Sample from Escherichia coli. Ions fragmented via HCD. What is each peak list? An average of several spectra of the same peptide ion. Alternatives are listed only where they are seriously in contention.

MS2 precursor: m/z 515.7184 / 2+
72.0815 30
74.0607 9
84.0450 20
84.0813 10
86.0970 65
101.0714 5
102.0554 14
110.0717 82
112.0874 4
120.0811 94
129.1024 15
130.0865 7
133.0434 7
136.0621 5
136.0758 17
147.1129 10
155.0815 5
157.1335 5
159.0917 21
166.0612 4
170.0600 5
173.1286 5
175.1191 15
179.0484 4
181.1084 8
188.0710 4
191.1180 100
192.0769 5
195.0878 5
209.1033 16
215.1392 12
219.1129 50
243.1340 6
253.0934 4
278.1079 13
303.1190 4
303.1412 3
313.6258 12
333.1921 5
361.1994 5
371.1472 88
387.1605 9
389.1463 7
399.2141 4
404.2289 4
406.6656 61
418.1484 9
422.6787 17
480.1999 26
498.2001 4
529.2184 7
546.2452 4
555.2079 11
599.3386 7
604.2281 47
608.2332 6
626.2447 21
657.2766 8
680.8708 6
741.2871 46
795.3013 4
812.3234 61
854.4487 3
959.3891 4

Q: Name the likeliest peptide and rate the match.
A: AFAHY[+79.9663]RW - 99%

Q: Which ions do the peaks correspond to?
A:
a2 191.1180
Imm-F 120.0811
y4²⁺ 371.1472
Imm-H 110.0717
y5²⁺ 406.6656
y5 812.3234
b2 219.1129
y3 604.2281
y4 741.2871
y6²⁺ 480.1999
Imm-W 159.0917
Imm-Y 136.0758
int AH 209.1033
int AH-CO 181.1084
int AHY[+79.9663]R 608.2332
y2 361.1994
y5-NH3 795.3013
y6 959.3891
Imm-R-NH3 112.0874

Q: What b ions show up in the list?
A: b2.

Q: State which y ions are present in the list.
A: y2, y3, y4, y5 and y6.